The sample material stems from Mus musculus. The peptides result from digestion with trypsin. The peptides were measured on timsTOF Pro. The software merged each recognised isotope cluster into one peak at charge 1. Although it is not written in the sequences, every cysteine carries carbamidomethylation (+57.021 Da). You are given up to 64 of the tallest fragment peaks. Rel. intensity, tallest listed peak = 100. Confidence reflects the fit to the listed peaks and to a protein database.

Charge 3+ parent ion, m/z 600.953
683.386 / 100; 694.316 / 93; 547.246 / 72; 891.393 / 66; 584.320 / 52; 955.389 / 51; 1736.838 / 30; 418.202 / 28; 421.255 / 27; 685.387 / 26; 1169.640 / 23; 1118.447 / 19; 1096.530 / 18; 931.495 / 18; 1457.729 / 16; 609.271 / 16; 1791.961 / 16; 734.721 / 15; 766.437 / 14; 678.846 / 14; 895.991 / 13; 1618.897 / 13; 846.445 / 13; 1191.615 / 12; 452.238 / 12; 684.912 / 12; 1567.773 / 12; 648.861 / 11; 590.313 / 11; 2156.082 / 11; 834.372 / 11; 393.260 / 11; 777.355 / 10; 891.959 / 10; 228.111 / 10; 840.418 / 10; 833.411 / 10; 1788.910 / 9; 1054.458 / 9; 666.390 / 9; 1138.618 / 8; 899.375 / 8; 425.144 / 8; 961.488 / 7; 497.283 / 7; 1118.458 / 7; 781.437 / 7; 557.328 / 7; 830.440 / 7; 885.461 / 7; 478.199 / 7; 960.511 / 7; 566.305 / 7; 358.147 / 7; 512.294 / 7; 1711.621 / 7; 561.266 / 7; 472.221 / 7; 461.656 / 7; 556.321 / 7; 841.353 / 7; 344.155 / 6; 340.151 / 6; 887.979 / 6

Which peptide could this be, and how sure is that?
{"HGLLYVYGGM[Oxidation]FEAGDR": "99%"}

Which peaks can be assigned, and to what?
393.260 is a4, 418.202 is y4, 421.255 is b4, 452.238 is b8++, 478.199 is y9++, 547.246 is y5, 556.321 is a5, 566.305 is b5-H2O, 584.320 is b5, 609.271 is y11++, 683.386 is b6, 694.316 is y6, 777.355 is y7-CH4SO, 834.372 is y8-CH4SO, 841.353 is y7, 846.445 is b7, 885.461 is b8-H2O, 891.393 is y9-CH4SO, 955.389 is y9, 960.511 is b9, 1054.458 is y10-CH4SO, 1118.458 is y10